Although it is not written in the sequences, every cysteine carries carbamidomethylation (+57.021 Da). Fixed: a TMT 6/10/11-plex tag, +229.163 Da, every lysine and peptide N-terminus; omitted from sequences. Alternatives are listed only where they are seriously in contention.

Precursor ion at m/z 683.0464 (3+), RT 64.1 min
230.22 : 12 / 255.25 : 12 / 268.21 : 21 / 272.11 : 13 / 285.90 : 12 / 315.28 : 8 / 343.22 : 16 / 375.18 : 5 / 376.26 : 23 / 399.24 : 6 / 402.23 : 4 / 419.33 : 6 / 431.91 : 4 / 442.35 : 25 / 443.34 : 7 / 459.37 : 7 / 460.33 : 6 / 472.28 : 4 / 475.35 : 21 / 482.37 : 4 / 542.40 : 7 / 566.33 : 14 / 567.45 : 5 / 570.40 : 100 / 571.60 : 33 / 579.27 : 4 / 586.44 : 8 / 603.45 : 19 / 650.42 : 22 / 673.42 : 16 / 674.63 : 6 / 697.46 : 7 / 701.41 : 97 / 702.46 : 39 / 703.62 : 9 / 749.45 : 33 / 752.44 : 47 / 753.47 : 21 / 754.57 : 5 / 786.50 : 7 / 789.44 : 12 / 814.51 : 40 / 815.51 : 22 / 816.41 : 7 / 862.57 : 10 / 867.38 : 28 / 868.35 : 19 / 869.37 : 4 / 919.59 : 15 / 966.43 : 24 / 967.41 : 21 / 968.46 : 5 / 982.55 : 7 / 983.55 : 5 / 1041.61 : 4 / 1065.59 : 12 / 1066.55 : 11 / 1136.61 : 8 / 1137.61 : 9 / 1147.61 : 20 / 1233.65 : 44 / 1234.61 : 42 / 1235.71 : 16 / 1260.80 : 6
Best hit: LVQMIPAVVDGEFFPR
Match confidence: 99%
Modified residues: only the fixed ones
Theoretical neutral mass: 2046.1175 Da
Precursor mass error: -0.1 ppm
Share of listed intensity explained: 66%
Cleavages seen: 13 of 15
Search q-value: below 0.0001
From protein: Carboxylic ester hydrolase (Ces2b, Q6PDB7)
Taxon: Mus musculus
Measured neutral mass: 2046.117 Da
Order taken from the database: G11-E12, P15-R16
Explained peaks:
mz,ion
272.11,y2+
285.90,b3++
315.28,a1+
343.22,b1+
402.23,y3-NH3+
419.33,y3+
442.35,b2+
443.34,b2+ isotope
542.40,a3+
566.33,y4+
567.45,y4+ isotope
570.40,b3+
571.60,b3+ isotope
673.42,a4+
701.41,b4+
702.46,b4+ isotope
752.44,y6+
753.47,y6+ isotope
786.50,a5+
814.51,b5+
815.51,b5+ isotope
867.38,y7+
868.35,y7+ isotope
966.43,y8+
982.55,b7+
983.55,b7+ isotope
1065.59,y9+
1136.61,y10+
1233.65,y11+
1234.61,y11+ isotope

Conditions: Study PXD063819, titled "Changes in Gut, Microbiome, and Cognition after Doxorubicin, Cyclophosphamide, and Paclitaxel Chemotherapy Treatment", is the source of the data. The sample analysed here came from Mus musculus. Enzyme used for proteolysis: trypsin. The instrument in this experiment was Orbitrap Eclipse. Low-resolution MS/MS; allow 0.5 m/z on fragment masses.